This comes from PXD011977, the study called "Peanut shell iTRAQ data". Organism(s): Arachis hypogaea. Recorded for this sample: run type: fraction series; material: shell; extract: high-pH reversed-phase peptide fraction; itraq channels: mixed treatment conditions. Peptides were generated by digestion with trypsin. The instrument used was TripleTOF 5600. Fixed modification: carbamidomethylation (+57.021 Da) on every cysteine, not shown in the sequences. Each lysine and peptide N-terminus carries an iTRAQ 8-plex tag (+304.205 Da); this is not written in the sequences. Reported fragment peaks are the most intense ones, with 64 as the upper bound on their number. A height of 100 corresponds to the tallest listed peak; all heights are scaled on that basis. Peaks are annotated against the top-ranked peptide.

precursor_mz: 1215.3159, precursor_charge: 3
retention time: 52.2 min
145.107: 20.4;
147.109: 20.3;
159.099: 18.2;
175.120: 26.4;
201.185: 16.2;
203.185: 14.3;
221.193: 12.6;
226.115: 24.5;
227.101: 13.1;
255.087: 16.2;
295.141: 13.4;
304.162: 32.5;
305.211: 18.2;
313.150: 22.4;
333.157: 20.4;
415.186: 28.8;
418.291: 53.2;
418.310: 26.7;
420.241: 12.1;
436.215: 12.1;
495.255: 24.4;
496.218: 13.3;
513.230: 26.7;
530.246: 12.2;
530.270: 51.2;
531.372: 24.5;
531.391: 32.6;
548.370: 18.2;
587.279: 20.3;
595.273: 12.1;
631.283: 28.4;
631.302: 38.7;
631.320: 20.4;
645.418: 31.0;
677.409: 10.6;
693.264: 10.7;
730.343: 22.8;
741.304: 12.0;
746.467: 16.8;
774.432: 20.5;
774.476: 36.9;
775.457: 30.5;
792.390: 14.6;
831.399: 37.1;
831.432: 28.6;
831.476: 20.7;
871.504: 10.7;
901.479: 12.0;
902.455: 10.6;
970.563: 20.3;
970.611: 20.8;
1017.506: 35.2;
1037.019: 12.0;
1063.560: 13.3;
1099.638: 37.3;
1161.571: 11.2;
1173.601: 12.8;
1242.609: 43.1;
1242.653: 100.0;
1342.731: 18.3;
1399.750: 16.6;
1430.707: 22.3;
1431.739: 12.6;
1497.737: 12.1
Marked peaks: y1+ 175.120 | y2+ 304.162 | y4+ 530.270 | y5+ 631.302 | y7+ 831.432 | y9+ 1017.506 | y11+ 1242.653 | y13+ 1430.707 | b1+ 418.291 | b2+ 531.372 | b3+ 645.418 | b4+ 774.476 | b5+ 871.504 | b6+ 970.611 | b7+ 1099.638 | b10+ 1342.731 | b11+ 1399.750 | y3-H2O+ 415.186 | y4-NH3+ 513.230 | FGQ internal 333.157
What it could be:
* LINEPVEGGEGNLFGQLAAGMPQSVTVTPEER | good, 90%
Modifications: only the fixed ones
Chemical formula: C151[13C]7H255N42[15N]O53S
Bond coverage: 17 of 31
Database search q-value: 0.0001
Precursor neutral mass: 3642.926 Da
Stretches of unproven order: G8-E10, N12-A19, G20-M21, P22-Q23, S24-V25, T26-V27, P29-E30